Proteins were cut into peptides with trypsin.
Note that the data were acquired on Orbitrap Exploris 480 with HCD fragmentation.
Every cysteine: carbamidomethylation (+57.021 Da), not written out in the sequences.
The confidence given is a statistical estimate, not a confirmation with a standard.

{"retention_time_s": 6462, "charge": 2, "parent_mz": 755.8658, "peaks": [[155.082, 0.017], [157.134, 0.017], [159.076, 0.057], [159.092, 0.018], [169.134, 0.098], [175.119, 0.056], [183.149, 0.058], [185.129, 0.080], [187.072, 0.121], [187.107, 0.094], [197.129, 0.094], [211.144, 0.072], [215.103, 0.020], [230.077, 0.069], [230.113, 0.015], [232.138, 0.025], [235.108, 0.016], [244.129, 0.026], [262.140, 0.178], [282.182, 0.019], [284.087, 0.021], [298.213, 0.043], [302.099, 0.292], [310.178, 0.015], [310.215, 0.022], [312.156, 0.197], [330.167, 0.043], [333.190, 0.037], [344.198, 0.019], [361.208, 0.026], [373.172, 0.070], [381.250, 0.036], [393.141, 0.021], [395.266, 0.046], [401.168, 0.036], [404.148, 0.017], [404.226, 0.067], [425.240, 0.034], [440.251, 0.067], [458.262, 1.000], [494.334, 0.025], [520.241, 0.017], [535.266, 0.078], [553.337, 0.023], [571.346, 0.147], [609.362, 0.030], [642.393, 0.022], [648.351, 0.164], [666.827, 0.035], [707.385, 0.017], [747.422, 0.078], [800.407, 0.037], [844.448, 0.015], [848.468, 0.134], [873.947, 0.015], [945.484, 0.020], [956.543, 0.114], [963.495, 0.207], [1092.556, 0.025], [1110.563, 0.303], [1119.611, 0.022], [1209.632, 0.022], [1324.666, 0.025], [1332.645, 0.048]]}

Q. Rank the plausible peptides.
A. GEDVFDTVLMATGR (0.99)

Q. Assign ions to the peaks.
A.
* 175.119 = y1
* 232.138 = y2
* 333.190 = y3
* 404.226 = y4
* 535.266 = y5
* 648.351 = y6
* 747.422 = y7
* 848.468 = y8
* 963.495 = y9
* 1110.563 = y10
* 1209.632 = y11
* 1324.666 = y12
* 187.072 = b2
* 302.099 = b3
* 401.168 = b4
* 945.484 = y9-H2O
* 1092.556 = y10-H2O
* 284.087 = b3-H2O
* 159.076 = a2
* 373.172 = a4
* 230.113 = int ATG

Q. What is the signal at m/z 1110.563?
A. At m/z 1110.563 the ion is y10, which denotes the last 10 residues (FDTVLMATGR), charge 1+.

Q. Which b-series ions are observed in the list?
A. b2, b3 and b4.

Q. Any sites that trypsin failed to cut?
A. No site was missed.